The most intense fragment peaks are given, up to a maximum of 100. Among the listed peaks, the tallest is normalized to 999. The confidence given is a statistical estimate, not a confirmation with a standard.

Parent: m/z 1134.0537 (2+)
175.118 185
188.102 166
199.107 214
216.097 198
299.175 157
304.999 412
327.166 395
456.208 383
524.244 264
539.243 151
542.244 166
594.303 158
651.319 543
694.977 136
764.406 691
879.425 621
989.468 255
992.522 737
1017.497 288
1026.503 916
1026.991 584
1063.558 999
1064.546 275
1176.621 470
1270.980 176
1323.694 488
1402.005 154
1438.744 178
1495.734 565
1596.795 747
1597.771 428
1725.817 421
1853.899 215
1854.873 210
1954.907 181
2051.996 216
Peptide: NTPTGAETGDFLALDLGGTNFR
Confidence: 99%
Modified residues: none
Error: +2.8 ppm
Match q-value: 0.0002
Observed mass: 2266.093 Da
Order taken from the database: N1-T2, P3-T4, G5-A6, G18-F21
Ions assigned:
mz,ion
175.118,y(1)
594.303,y(5)
651.319,y(6)
764.406,y(7)
879.425,y(8)
992.522,y(9)
1063.558,y(10)
1176.621,y(11)
1323.694,y(12)
1438.744,y(13)
1495.734,y(14)
1596.795,y(15)
1725.817,y(16)
1853.899,y(18)
2051.996,y(20)
1026.503,y(20)++
216.097,b(2)
1017.497,y(20)-H2O++
524.244,b(6)-H2O
188.102,a(2)
199.107,int. TP
327.166,int. PTGA
456.208,int. PTGAE

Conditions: The proteins had been digested by trypsin. Acquired on Q Exactive HF-X with HCD.